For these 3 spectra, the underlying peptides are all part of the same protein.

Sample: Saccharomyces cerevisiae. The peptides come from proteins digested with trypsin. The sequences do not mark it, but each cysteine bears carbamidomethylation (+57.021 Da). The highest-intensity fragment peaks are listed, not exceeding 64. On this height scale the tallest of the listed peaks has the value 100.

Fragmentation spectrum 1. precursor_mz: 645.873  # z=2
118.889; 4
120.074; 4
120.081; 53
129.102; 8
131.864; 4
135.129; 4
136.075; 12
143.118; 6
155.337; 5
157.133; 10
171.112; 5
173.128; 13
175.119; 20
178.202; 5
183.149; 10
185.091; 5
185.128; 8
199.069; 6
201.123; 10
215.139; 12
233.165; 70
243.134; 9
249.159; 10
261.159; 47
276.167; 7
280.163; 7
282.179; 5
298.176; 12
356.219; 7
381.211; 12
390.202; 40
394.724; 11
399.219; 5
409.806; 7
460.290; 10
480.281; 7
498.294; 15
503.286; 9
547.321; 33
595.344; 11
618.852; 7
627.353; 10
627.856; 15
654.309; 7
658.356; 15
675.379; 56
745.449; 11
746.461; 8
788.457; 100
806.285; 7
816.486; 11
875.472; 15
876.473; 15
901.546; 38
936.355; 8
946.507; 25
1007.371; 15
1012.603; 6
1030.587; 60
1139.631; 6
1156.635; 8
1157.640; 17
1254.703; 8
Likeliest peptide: FLEILQSALTR
Confidence: 99%
Matched peaks: 120.081 [immonium F], 157.133 [internal-AL-CO], 175.119 [y1], 185.128 [internal-AL], 215.139 [internal-LT], 233.165 [a2], 243.134 [internal-LE], 261.159 [b2], 276.167 [y2], 356.219 [internal-LEI], 390.202 [b3], 460.290 [y4], 503.286 [b4], 547.321 [y5], 658.356 [y6-NH3], 675.379 [y6], 788.457 [y7], 901.546 [y8], 1030.587 [y9]

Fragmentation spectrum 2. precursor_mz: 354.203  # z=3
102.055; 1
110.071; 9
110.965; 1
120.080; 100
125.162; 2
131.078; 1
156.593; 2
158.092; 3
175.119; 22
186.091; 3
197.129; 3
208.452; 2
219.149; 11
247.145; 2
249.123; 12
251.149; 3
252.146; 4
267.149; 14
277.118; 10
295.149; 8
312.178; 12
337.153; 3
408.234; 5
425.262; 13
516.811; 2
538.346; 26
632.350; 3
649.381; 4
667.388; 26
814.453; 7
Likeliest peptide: VFFELLHR
Confidence: 99%
Matched peaks: 102.055 [immonium E], 110.071 [immonium H], 120.080 [immonium F], 156.593 [y2^2], 158.092 [y1-NH3], 175.119 [y1], 219.149 [a2], 247.145 [b2], 249.123 [internal-FE-CO], 251.149 [internal-LH], 277.118 [internal-FE], 295.149 [y2-NH3], 312.178 [y2], 408.234 [y3-NH3], 425.262 [y3], 538.346 [y4], 649.381 [y5-H2O], 667.388 [y5], 814.453 [y6]

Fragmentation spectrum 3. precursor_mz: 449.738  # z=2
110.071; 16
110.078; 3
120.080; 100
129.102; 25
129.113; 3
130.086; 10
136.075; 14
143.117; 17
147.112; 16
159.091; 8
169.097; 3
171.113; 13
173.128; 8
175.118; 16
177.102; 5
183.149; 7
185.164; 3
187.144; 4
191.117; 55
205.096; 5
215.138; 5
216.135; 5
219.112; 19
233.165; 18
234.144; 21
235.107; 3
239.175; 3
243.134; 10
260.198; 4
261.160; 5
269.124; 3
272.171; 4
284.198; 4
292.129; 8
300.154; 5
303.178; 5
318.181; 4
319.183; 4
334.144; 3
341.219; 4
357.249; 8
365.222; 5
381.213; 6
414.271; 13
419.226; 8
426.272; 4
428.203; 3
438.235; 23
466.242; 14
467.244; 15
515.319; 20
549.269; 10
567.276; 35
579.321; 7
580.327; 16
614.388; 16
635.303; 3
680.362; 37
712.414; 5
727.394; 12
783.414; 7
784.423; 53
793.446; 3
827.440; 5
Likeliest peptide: AFIEGFSK
Confidence: 99%
Matched peaks: 120.080 [immonium F], 129.102 [y1-H2O], 130.086 [y1-NH3], 147.112 [y1], 177.102 [internal-GF-CO], 191.117 [a2], 205.096 [internal-GF], 215.138 [internal-IE-CO], 216.135 [y2-H2O], 219.112 [b2], 233.165 [internal-FI-CO], 234.144 [y2], 235.107 [internal-FS], 243.134 [internal-IE], 261.160 [internal-FI], 292.129 [internal-GFS], 300.154 [internal-IEG], 381.213 [y3], 438.235 [y4], 549.269 [y5-H2O], 567.276 [y5], 680.362 [y6]
Likely co-fragmented peptide: IGFIYQR/2 at m/z 448.75, with 171.113 [b2], 175.118 [y1], 303.178 [y2], 318.181 [b3], 466.242 [y3], 579.321 [y4], 783.414 [y6]

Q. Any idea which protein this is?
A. Ubiquitin fusion degradation protein 4 (UFD4, P33202).

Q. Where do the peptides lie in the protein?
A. FLEILQSALTR (798-808), VFFELLHR (1228-1235), AFIEGFSK (1332-1339).

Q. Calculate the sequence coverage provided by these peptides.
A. 27/1483 residues (2%).